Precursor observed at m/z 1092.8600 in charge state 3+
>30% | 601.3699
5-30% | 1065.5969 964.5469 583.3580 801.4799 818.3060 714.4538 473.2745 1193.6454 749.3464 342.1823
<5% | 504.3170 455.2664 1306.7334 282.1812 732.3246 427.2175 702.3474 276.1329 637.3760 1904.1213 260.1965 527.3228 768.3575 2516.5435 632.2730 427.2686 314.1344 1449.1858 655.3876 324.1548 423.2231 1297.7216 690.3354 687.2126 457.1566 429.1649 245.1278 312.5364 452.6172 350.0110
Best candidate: SDVNSFVTEC[Carbamidomethyl]EPSELFQ[Deamidated]LQTYSLPPFLK
Confidence: likely
Alternatives: SDVNSFVTEC[Carbamidomethyl]EPSELFQLQTYSLPPFLK isolated at M+1 (unlikely)
Organism: Homo sapiens; Observed mass: 3275.558 Da
Peak labels, assuming the first:
245.1278 → PF internal
260.1965 → y2
314.1344 → EPS internal
342.1823 → PPF internal
427.2175 → PSEL internal
455.2664 → LPPF internal
504.3170 → y4
601.3699 → y5
714.4538 → y6
732.3246 → b7-NH3
749.3464 → b7
801.4799 → y7
964.5469 → y8
1065.5969 → y9
1193.6454 → y10
1306.7334 → y11

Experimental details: The sample derives from Homo sapiens. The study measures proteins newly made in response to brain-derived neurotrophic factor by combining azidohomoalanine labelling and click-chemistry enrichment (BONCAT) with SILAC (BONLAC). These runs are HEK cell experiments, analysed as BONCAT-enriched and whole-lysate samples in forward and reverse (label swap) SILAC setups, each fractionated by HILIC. Experimental condition: material: cultured cells; fraction: HILIC fraction 10. Protease for the digest: trypsin. Precursor fragmentation: HCD.